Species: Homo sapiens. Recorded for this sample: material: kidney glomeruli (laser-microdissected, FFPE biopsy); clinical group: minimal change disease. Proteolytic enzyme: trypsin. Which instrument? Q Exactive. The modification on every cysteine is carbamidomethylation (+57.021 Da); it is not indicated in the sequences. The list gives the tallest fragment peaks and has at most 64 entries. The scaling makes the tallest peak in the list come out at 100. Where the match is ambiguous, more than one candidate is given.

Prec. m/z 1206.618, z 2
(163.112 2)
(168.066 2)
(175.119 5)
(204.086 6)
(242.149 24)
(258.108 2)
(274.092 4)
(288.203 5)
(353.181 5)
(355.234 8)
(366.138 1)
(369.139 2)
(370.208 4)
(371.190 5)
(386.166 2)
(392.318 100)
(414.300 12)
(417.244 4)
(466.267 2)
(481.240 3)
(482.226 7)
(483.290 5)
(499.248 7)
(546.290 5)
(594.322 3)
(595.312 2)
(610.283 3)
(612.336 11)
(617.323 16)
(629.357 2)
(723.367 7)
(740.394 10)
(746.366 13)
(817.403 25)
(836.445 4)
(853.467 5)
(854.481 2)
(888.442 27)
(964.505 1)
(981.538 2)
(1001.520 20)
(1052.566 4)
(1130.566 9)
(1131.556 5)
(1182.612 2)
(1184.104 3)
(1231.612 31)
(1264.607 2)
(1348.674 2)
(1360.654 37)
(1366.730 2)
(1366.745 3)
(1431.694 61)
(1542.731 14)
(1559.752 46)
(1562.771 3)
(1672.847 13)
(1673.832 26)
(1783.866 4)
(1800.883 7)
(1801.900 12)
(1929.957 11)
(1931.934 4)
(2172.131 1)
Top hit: no confident match